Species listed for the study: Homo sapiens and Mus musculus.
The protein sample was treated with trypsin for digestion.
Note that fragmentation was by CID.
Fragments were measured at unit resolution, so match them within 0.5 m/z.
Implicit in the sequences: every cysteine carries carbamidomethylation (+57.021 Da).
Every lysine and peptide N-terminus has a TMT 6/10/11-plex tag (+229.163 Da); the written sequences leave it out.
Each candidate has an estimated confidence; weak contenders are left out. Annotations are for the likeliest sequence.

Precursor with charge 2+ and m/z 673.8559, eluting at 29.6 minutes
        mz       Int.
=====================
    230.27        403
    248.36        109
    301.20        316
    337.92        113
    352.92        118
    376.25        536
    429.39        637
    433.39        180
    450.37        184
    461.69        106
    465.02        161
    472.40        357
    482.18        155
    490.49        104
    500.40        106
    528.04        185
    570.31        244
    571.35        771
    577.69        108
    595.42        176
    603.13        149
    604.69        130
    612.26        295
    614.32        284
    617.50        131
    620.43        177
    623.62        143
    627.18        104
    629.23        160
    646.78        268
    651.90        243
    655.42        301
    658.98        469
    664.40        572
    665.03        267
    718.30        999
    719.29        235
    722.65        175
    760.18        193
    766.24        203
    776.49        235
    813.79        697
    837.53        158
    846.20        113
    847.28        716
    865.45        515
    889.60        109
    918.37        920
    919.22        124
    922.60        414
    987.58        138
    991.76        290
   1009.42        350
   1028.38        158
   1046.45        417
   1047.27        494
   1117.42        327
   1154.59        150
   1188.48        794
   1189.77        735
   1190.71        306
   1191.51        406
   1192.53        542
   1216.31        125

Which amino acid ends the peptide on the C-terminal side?
That is arginine (R).

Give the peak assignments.
y2 at 337.92 | y5 at 629.23 | y6 at 776.49 | y7 at 847.28 | y8 at 918.37 | y9 at 1046.45 | b1 at 301.20 | b2 at 429.39 | b3 at 500.40 | b4 at 571.35 | b5 at 718.30 | b6 at 865.45 | b7 at 922.60 | b8 at 1009.42 | y5-NH3 at 612.26 | y9-H2O at 1028.38 | b9-H2O at 1154.59 | a3 at 472.40 | y4 or b3-H2O at 482.18 | precursor-H2O++ at 665.03 | b5 isotope at 719.29 | y8 isotope at 919.22

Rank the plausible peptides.
1) AQAAFFGSYR, probability 0.99

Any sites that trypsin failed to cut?
No site was missed.

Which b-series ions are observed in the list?
b1, b2, b3, b4, b5, b6, b7 and b8.

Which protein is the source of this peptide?
DENN domain-containing protein 1A (DENND1A, Q8TEH3, Homo sapiens), residues 315 to 324 (shared; other genes: 2).